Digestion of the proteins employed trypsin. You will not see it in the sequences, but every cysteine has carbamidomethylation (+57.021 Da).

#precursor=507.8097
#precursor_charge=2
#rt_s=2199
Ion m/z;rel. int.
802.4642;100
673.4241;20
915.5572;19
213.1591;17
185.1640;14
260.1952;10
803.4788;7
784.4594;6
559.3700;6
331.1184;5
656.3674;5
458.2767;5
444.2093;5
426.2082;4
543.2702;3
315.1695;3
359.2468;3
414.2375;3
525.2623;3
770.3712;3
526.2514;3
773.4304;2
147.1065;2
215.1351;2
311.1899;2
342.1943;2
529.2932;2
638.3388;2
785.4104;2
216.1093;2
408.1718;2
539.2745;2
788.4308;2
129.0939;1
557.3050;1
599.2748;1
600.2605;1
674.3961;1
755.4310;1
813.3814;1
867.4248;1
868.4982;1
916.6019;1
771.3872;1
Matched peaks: 260.20 y2 +LK, 559.37 y5 +SLV, 673.42 y6 +N, 802.46 y7 +E, 915.56 y8 +L, 458.28 y8 2+, 213.16 b2 +VL, 342.19 b3 +E, 543.27 b5 +NS, 656.37 b6 +L, 755.43 b7 +V, 868.50 b8 +L, 784.46 y7-H2O, 785.41 y7-NH3, 525.26 b5-H2O, 526.25 b5-NH3, 638.34 b6-H2O, 185.16 a2, 315.17 NSL internal, 331.12 ENS internal, 414.24 NSLV internal, 444.21 LENS internal, 803.48 y7 iso1
Best hit: VLENSLVLK - 0.99
Calculated monoisotopic mass: 1013.6121 Da
Intensity explained: 86%
Residues the ladder does not order: none